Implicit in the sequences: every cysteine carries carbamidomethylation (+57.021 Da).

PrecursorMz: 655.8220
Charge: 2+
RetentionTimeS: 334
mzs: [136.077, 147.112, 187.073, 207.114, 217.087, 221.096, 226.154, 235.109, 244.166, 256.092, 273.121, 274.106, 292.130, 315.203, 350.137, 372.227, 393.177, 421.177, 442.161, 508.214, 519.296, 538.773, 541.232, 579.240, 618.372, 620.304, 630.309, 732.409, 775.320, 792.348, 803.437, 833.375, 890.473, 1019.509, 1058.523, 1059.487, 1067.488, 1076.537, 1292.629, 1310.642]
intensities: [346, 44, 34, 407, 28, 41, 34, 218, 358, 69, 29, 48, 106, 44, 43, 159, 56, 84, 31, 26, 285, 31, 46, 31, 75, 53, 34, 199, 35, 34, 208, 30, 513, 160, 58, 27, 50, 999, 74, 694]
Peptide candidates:
- FSGESVSSLQNR - 0.90
Modifications: none | Molecular formula: C54H87N17O21 | Calculated monoisotopic mass: 1309.6262 Da | Mass error: +2.4 ppm | Cleavages seen: 4 of 11 | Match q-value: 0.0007 | Observed mass: 1309.629 Da | Stretches of unproven order: F1-S2, V6-R12
What each peak is: 803.437 = y7, 890.473 = y8 +S, 1019.509 = y9 +E, 1076.537 = y10 +G, 538.773 = y10^2+, 235.109 = b2 +FS, 292.130 = b3 +G, 421.177 = b4 +E, 508.214 = b5 +S, 1058.523 = y10-H2O, 207.114 = a2, 393.177 = a4, 1310.642 = precursor, 187.073 = internal GE, 256.092 = internal SGE-H2O, 274.106 = internal SGE

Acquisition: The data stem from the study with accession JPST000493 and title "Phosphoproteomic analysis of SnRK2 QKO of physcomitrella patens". The study looks for phosphoproteins that act downstream of SnRK2 protein kinases in abscisic acid (ABA) signalling in the moss Physcomitrella patens. Phosphoproteomes of a SnRK2 quadruple knockout mutant were measured by label-free LC-MS/MS, presumably alongside wild type. Conditions of this sample: organism: Physcomitrella patens. Proteins were proteolysed with trypsin. Spectrometer: TripleTOF 5600.